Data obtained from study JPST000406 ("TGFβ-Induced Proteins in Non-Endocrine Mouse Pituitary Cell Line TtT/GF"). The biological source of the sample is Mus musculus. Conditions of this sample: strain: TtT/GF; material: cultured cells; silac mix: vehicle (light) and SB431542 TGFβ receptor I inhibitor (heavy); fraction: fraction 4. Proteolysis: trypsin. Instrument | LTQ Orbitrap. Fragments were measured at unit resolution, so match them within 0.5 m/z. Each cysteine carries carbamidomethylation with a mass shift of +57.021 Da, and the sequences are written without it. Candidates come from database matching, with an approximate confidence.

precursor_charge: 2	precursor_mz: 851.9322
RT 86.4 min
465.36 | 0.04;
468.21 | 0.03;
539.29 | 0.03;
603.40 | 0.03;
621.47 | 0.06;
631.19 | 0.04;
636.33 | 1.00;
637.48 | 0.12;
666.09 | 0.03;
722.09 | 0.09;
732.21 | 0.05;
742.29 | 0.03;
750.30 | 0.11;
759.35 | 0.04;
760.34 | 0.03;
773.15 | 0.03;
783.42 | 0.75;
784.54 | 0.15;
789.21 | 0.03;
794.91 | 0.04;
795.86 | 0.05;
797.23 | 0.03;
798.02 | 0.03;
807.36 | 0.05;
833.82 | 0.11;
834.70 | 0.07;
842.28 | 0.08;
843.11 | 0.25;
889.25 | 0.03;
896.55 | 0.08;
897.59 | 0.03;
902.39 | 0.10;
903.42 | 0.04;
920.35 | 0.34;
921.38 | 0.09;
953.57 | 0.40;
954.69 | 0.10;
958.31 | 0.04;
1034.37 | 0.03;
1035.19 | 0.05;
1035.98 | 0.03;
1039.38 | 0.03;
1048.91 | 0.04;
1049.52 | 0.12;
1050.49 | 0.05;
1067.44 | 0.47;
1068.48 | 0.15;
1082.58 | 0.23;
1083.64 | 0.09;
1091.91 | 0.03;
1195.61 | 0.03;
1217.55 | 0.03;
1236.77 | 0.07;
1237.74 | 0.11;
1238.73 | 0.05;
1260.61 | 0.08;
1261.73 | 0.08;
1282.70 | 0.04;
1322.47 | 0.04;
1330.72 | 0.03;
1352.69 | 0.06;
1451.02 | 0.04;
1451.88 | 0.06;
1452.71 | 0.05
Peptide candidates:
  LFCSLEGLFPASEAR[+6.0201] (99%)
Formula: C70[13C]6H117N19O23S
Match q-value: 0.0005
Protein: Intercellular adhesion molecule 1 (Icam1, P13597)
Residues: 237-251
Taxon: Mus musculus
Order taken from the database: L1-F2, A14-R15
Explained peaks:
y4	468.21
y5	539.29
b5-H2O	603.40
b5	621.47
y6	636.33
y6 isotope	637.48
y13 2+	722.09
b6-H2O	732.21
b6	750.30
y7	783.42
y7 isotope	784.54
b7	807.36
precursor-H2O 2+	843.11
y8	896.55
y8 isotope	897.59
b8-H2O	902.39
b8-H2O isotope	903.42
b8	920.35
b8 isotope	921.38
y9	953.57
y9 isotope	954.69
b9-H2O	1049.52
b9-H2O isotope	1050.49
b9	1067.44
b9 isotope	1068.48
y10	1082.58
y10 isotope	1083.64
y11	1195.61
b11-H2O	1217.55
y12	1282.70
b12	1322.47
b13	1451.88
b13 isotope	1452.71